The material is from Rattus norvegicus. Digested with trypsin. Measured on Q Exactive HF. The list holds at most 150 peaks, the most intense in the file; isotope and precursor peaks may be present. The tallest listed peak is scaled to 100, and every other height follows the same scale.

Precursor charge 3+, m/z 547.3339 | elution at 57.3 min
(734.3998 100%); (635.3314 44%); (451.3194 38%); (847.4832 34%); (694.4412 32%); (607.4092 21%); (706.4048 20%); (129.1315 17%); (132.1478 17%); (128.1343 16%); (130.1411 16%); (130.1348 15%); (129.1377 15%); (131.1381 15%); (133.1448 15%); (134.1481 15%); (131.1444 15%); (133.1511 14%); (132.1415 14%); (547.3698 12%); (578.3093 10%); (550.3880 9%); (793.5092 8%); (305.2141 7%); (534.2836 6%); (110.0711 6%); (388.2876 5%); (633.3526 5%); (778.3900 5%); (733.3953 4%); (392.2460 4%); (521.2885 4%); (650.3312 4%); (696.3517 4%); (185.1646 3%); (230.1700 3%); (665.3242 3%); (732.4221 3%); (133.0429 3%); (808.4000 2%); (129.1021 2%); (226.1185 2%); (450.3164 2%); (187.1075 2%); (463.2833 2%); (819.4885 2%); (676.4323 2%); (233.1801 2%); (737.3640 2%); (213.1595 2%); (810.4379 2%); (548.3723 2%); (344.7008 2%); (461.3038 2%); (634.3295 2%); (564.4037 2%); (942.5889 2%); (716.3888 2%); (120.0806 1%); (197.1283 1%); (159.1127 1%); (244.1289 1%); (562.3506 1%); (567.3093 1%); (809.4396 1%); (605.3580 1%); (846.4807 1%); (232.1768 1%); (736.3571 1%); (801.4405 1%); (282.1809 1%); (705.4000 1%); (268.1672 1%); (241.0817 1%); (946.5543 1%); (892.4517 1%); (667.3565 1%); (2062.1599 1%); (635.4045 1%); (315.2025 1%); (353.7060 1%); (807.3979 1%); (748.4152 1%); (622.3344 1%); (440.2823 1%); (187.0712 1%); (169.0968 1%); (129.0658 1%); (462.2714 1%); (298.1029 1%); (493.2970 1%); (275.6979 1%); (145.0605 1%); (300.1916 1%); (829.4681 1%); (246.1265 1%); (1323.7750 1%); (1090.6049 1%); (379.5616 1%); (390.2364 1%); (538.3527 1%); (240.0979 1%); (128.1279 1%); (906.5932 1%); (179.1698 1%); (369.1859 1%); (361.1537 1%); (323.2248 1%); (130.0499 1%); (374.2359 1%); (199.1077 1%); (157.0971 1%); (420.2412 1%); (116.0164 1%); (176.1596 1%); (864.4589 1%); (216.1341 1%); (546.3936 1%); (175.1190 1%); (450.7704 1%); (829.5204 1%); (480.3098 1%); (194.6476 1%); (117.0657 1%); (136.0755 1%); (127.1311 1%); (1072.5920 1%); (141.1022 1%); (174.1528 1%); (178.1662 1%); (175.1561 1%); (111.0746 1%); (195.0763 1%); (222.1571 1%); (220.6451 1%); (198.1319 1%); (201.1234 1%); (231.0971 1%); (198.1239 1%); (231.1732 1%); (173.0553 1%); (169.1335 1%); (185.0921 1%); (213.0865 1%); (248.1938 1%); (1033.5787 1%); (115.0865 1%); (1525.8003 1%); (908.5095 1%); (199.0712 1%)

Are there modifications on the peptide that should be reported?
Yes; a TMTpro tag on the N-terminus and a TMTpro tag on K11.

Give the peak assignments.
[(451.3194, "y1 +K(tmtpro)"), (550.3880, "y2 +V"), (275.6979, "y2^2"), (607.4092, "y3 +G"), (694.4412, "y4 +S"), (793.5092, "y5 +V"), (906.5932, "y6 +I"), (392.2460, "b1 +(tmtpro)-S"), (463.2833, "b2 +A"), (578.3093, "b3 +D"), (635.3314, "b4 +G"), (734.3998, "b5 +V"), (847.4832, "b6 +I"), (946.5543, "b7 +V"), (1033.5787, "b8 +S"), (1090.6049, "b9 +G"), (676.4323, "y4-H2O"), (716.3888, "b5-H2O"), (829.4681, "b6-H2O"), (1072.5920, "b9-H2O"), (706.4048, "a5"), (819.4885, "a6"), (117.0657, "int(SG-CO)"), (129.1021, "int(GV-CO)"), (145.0605, "int(SG)"), (157.0971, "int(GV)"), (159.1127, "int(VS-CO)"), (169.0968, "int(VS-H2O)"), (173.0553, "int(DG)"), (185.1646, "int(VI-CO)"), (187.0712, "int(AD)"), (187.1075, "int(VS)"), (213.1595, "int(VI)"), (226.1185, "int(VSG-H2O)"), (244.1289, "int(VSG)"), (282.1809, "int(IVS-H2O)"), (300.1916, "int(IVS)"), (305.2141, "intact tag"), (127.1311, "tag reporter"), (128.1279, "tag reporter"), (128.1343, "tag reporter"), (129.1315, "tag reporter"), (129.1377, "tag reporter"), (130.1348, "tag reporter"), (130.1411, "tag reporter"), (131.1381, "tag reporter"), (131.1444, "tag reporter"), (132.1415, "tag reporter"), (132.1478, "tag reporter"), (133.1448, "tag reporter"), (133.1511, "tag reporter"), (134.1481, "tag reporter")]

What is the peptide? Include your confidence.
{"(tmtpro)-SADGVIVSGVK(tmtpro)": "high, 99%"}

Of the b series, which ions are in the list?
b1, b2, b3, b4, b5, b6, b7, b8 and b9.